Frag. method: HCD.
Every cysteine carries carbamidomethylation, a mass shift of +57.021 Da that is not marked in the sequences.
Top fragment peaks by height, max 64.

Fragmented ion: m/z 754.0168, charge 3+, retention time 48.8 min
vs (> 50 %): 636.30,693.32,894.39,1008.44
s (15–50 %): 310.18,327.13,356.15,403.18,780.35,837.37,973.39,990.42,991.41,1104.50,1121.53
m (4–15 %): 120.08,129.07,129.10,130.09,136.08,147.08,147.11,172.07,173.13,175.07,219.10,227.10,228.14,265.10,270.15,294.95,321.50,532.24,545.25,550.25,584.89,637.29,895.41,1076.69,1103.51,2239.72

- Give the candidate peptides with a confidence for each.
  - SSLDFSQSSSLLNGGSGPGGDYK (confidence 0.99)

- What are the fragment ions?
  1008.44	y11
693.32	y7
894.39	y10
636.30	y6
991.41	y11-NH3
310.18	y2
837.37	y9
1104.50	y12-NH3
780.35	y8
403.18	b4
1121.53	y12
327.13	PGGD internal
175.07	b2
1103.51	y12-H2O
550.25	b5
532.24	b5-H2O
270.15	b3-H2O
120.08	Imm-F
147.11	y1
136.08	Imm-Y
129.10	y1-H2O
172.07	NG internal
147.08	a2
130.09	y1-NH3
228.14	LN internal